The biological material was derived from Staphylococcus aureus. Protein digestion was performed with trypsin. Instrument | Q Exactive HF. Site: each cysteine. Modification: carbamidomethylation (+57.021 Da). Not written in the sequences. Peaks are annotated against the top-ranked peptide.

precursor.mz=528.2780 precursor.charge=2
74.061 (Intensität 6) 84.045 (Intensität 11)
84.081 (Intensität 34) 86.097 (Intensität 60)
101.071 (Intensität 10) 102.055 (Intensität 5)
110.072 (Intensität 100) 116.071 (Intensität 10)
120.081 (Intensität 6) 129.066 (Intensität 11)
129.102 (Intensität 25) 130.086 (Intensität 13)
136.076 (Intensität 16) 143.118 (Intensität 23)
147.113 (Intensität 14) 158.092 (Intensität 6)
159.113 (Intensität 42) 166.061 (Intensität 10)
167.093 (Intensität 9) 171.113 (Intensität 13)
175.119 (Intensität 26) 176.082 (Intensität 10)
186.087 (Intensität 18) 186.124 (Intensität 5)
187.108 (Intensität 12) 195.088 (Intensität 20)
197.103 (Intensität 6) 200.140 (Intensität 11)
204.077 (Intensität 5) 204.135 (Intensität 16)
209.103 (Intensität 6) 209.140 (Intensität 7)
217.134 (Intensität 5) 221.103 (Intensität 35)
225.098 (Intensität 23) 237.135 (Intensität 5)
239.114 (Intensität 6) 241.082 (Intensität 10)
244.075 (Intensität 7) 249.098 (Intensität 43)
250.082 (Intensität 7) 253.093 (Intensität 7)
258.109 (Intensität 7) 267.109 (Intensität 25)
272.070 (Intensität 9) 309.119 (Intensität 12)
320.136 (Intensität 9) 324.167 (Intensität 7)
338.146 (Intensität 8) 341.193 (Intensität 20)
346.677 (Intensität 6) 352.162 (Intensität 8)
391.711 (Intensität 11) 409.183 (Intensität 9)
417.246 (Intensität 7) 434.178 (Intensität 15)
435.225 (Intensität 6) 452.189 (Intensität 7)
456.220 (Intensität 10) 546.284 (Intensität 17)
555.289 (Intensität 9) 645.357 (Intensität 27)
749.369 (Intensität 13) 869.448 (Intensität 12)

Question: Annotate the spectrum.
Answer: Imm-E-H2O 84.045, Imm-L/I 86.097, Imm-E 102.055, Imm-H 110.072, y1-NH3 158.092, a2 159.113, y1 175.119, b2 187.108, int VSH 324.167, y6 2+ 391.711, y3 417.246, y7 2+ 435.225, y4 546.284, y5 645.357, y7 869.448

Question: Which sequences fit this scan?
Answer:
#1 SVSHVEIER (confidence 99%)

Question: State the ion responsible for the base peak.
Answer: The peak at m/z 110.072 is the ion Imm-H, which here means the immonium ion of histidine.

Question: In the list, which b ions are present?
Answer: b2.

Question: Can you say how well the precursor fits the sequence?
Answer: Theoretical m/z = 528.2776, thus error = +0.7 ppm.

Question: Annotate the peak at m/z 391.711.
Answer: The peak at m/z 391.711 comes from y6 2+, that is, the last 6 residues (HVEIER), charge 2+.